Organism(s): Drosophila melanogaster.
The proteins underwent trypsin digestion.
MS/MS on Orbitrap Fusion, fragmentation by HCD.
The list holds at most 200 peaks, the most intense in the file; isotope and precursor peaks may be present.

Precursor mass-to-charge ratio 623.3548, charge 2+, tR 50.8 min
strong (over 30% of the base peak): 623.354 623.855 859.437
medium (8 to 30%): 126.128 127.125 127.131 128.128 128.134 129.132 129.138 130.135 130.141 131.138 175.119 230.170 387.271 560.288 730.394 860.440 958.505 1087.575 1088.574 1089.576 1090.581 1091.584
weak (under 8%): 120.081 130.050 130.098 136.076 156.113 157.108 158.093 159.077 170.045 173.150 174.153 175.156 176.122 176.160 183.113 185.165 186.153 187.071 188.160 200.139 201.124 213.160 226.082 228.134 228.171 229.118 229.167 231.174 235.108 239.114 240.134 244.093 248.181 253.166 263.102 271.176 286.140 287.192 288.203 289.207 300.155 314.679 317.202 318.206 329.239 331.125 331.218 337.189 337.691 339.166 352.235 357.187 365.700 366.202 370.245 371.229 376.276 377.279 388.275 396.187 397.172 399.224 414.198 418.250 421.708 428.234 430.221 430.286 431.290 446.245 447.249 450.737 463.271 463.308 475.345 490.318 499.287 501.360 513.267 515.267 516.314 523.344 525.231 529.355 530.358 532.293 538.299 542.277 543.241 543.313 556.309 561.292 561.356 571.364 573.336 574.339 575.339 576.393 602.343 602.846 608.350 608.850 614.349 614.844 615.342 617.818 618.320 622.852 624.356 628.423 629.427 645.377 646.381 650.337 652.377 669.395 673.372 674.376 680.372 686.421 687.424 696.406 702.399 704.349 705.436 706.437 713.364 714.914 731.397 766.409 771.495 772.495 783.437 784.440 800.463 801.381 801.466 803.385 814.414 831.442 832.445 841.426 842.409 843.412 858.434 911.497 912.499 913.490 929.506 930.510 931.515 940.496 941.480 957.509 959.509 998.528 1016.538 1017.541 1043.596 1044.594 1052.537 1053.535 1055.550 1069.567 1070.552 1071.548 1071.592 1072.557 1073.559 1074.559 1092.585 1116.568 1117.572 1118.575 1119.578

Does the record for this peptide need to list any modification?
Yes, it bears a TMT 6/10/11-plex tag on the N-terminus.

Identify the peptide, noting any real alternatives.
1. [+229.1629]-SENLGEVLR (confident, 99%)

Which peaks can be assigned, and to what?
* 623.354 = precursor^2+
* 623.855 = precursor^2+ iso1
* 859.437 = b6
* 175.119 = y1
* 230.170 = intact tag
* 560.288 = b3
* 958.505 = b7
* 129.138 = tag reporter
* 730.394 = b5
* 860.440 = b6 iso1
* 130.135 = tag reporter
* 127.131 = tag reporter
* 130.141 = tag reporter
* 129.132 = tag reporter
* 131.138 = tag reporter
* 128.128 = tag reporter
* 128.134 = tag reporter
* 387.271 = y3
* 127.125 = tag reporter
* 126.128 = tag reporter
* 831.442 = a6
* 673.372 = b4
* 800.463 = y7
* 271.176 = y2-NH3
* 446.245 = b2
* 959.509 = b7 iso1
* 317.202 = b1
* 930.510 = a7
* 158.093 = y1-NH3
* 645.377 = a4
* 573.336 = y5
* 929.506 = y8
* 614.349 = precursor-H2O^2+
* 731.397 = b5 iso1
* 686.421 = y6
* 418.250 = a2
* 288.203 = y2
* 187.071 = int. GE
* 801.466 = y7 iso1
* 832.445 = a6 iso1
* 783.437 = y7-NH3
* 561.292 = b3 iso1
* 674.376 = b4 iso1
* 532.293 = a3
* 370.245 = y3-NH3
* 1071.592 = b8
* 185.165 = int. VL-CO
* 624.356 = precursor^2+ iso2
* 286.140 = int. GEV
* 213.160 = int. VL
* 842.409 = b6-NH3
* 388.275 = y3 iso1
* 931.515 = a7 iso1
* 176.122 = y1 iso1
* 414.198 = int. ENLG
* 687.424 = y6 iso1
* 300.155 = int. LGE
* 574.339 = y5 iso1
* 646.381 = a4 iso1
* 841.426 = b6-H2O
* 516.314 = y4
* 231.174 = intact tag iso1
* 447.249 = b2 iso1
* 399.224 = int. LGEV
* 912.499 = y8-H2O iso1
* 157.108 = y1-H2O
* 784.440 = y7-NH3 iso1
* 228.134 = int. NL
* 911.497 = y8-H2O
* 940.496 = b7-H2O
* 244.093 = int. EN
* 1043.596 = a8
* 556.309 = y5-NH3
* 941.480 = b7-NH3
* 542.277 = b3-H2O
* 575.339 = y5 iso2
* 200.139 = int. NL-CO
* 1044.594 = a8 iso1
* 843.412 = b6-NH3 iso1
* 713.364 = b5-NH3
* 229.118 = int. EV
* 318.206 = b1 iso1
* 428.234 = b2-H2O
* 159.077 = int. GE-CO
* 669.395 = y6-NH3
* 201.124 = int. EV-CO
* 226.082 = int. EN-H2O
* 702.399 = a5
* 499.287 = y4-NH3

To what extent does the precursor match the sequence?
The expected m/z is 623.3537, making the error +1.8 ppm.

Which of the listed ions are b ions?
b1, b2, b3, b4, b5, b6, b7 and b8.